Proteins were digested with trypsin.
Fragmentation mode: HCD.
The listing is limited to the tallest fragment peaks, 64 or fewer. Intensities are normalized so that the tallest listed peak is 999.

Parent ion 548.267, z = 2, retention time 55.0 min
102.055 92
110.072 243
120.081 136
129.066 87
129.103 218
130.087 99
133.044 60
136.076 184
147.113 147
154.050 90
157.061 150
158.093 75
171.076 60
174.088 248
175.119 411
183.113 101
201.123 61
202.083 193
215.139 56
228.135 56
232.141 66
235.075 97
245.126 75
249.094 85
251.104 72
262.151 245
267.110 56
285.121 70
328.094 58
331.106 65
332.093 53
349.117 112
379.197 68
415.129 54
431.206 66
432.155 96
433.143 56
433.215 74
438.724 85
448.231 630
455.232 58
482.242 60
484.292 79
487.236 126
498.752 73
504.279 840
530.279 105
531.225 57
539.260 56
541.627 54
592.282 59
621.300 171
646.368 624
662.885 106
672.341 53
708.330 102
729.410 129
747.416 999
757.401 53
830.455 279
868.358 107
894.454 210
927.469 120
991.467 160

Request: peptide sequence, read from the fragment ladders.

The precursor has m/z 548.267 and charge 2+, which gives a neutral mass of 1094.519 Da.

y-ion ladder, read starting at the C-terminus, from H2O plus a proton (19.018):
y1 175.119: +156.101 = R
y2 262.151: +87.032 = S
y3 448.231: +186.080 = W
y5 646.368: +198.137 = perhaps V + V
y6 747.416: +101.048 = T
y7 894.454: +147.038 = M(+15.99)
Last y ion to MH+: 201.07 = a gap that fits N + S (order open)

b series read N-terminus first; origin at a proton (1.007):
b2 202.083: +201.076 = a gap that fits N + S (order open)
b3 349.117: +147.034 = M(+15.99)

Partial sequence: [201.076 Da]M[+15.9949]T[198.137 Da]WSR.

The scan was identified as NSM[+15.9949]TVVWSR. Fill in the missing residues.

Gap 201.076 -> NS (201.075)
Gap 198.137 -> VV (198.137)
The peptide's calculated mass is 1094.518 Da.

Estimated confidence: 99%
Matched peaks:
747.416,y6
448.231,y3
646.368,y5
175.119,y1
830.455,y7-CH4SO
174.088,a2
262.151,y2
894.454,y7
202.083,b2
729.410,y6-H2O
349.117,b3
183.113,TV-H2O internal
235.075,SM[+15.9949] internal
432.155,b4-H2O
438.724,y7-H2O^2+
245.126,y2-NH3
158.093,y1-NH3
285.121,b3-CH4SO
431.206,y3-NH3
331.106,b3-H2O
201.123,TV internal
482.242,y8-H2O^2+
531.225,b5-H2O
433.143,b4-NH3
539.260,precursor-H2O^2+
332.093,b3-NH3